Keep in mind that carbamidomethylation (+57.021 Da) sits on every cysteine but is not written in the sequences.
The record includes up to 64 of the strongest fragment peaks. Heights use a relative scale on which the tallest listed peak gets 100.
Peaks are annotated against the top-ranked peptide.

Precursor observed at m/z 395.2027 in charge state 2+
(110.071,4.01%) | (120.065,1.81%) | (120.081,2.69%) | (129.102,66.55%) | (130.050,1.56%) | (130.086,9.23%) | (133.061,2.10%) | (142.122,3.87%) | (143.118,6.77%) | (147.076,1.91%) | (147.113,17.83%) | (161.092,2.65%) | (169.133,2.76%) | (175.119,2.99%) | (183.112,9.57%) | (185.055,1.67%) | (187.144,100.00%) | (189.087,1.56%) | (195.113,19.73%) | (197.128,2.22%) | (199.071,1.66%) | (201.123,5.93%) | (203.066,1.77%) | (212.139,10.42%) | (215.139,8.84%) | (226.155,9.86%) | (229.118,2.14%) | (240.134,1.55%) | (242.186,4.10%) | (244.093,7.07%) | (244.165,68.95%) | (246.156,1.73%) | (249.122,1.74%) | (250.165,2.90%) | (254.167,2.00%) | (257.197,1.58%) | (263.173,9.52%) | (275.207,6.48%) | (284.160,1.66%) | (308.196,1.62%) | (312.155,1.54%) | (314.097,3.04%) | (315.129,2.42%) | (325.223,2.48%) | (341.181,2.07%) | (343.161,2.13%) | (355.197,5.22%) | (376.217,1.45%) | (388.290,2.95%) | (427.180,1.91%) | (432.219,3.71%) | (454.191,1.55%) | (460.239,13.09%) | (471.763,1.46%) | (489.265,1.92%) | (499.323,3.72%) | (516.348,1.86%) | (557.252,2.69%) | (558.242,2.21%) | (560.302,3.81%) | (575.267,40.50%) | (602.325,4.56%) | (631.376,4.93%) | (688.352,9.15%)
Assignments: y1-H2O at 129.102 | y1-NH3 at 130.086 | y1 at 147.113 | internal DS-H2O at 185.055 | a2 at 187.144 | b2-H2O at 197.128 | internal LD-CO at 201.123 | internal DS at 203.066 | b2 at 215.139 | y2-H2O at 226.155 | internal LD at 229.118 | y2 at 244.165 | b3-H2O at 312.155 | y3-H2O at 355.197 | y4 at 460.239 | y5-H2O at 557.252 | y5-NH3 at 558.242 | y5 at 575.267 | y6 at 688.352
Call: TLDSEPK
Estimated probability: 99%
Formula: C33H56N8O14
Monoisotopic mass: 788.3916 Da
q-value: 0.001
Precursor neutral mass: 788.391 Da
Residues the ladder does not order: S4-E5

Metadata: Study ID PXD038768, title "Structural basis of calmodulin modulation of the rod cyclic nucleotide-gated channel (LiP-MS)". Organism of origin: Bos taurus. The sample: material: rod outer segment membranes. The proteins were cleaved with trypsin. Instrument: Orbitrap Exploris 480; fragmentation: HCD.